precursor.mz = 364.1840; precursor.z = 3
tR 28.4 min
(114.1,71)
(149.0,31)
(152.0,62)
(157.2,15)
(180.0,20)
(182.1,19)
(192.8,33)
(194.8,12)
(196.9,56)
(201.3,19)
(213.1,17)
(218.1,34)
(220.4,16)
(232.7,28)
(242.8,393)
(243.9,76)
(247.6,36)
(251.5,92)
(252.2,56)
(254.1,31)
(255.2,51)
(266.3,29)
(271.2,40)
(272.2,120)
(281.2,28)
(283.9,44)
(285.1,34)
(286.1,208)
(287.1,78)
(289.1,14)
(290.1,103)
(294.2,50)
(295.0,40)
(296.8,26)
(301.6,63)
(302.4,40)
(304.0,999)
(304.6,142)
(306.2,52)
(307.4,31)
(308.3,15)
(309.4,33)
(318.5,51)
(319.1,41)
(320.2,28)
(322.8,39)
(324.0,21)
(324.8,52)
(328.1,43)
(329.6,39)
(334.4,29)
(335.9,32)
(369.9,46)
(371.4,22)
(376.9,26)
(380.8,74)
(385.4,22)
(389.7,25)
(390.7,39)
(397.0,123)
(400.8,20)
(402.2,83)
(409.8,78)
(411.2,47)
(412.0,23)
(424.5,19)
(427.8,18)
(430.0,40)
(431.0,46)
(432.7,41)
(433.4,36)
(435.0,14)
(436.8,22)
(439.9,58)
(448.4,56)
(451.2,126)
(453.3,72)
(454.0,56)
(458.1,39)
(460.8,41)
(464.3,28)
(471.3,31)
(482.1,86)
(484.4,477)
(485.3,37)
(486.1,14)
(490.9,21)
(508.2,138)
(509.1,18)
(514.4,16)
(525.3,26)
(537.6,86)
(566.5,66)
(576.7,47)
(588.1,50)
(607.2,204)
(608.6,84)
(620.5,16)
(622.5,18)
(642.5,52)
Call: H(cam)TDPVPDPR (outside chance); else (cam)-HTDPVPDPR (outside chance); else HTD(cam)PVPDPR (outside chance)
Neutral mass: 1089.530 Da
Assigned peaks, taking the likeliest candidate: 304.0: b_5 2+ | 484.4: y_4 | 242.8: y_4 2+ | 607.2: b_5 | 508.2: b_4 | 272.2: y_2 | 411.2: b_3 | 485.3: y_4 M+1 | 509.1: b_4 M+1

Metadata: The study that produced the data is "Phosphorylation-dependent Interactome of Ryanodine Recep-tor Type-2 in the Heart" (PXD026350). The sample is from Mus musculus. Sample conditions: material: heart ventricle lysate. The protease here was trypsin. Setup: LTQ Orbitrap Discovery, CID. Expect fragment mass errors of up to 0.5 m/z.